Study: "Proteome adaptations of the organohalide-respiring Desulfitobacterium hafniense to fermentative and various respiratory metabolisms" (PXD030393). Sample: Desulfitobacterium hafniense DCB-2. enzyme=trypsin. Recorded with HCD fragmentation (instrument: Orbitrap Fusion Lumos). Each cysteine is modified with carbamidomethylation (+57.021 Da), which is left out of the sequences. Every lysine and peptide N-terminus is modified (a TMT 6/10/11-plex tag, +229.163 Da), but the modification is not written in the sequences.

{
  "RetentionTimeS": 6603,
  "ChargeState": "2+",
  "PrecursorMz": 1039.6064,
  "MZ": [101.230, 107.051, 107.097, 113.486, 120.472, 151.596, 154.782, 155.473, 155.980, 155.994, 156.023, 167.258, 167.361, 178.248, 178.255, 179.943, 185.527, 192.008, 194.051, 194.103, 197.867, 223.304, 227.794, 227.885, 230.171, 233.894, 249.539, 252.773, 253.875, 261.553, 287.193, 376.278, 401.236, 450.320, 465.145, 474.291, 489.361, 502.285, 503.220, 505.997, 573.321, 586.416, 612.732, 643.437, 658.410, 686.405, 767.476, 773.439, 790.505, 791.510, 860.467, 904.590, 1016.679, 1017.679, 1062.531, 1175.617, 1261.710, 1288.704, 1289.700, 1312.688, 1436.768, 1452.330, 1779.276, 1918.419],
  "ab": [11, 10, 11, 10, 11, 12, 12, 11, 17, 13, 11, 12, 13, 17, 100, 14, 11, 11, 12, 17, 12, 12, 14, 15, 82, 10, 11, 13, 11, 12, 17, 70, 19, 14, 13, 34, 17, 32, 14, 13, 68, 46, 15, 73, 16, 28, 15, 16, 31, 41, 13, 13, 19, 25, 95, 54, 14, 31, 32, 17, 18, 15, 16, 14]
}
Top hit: GNTAISSSDLLFGPLK
Chance of being right: 0.99
Formula: C88[13C]8H158N20[15N]2O28 | Matched intensity: 53% | Cleavages seen: 14 of 15 | Organism: Desulfitobacterium hafniense | Neutral mass: 2077.198 Da | Residues the ladder does not order: S8-D9
Ions assigned:
230.171: cleaved tag
287.193: b(1)
376.278: y(1)
401.236: b(2)
474.291: a(3)
489.361: y(2)
502.285: b(3)
573.321: b(4)
586.416: y(3)
643.437: y(4)
658.410: a(5)
686.405: b(5)
773.439: b(6)
790.505: y(5)
860.467: b(7)
1016.679: y(7)
1062.531: b(9)
1175.617: b(10)
1288.704: b(11)
1289.700: b(11) 13C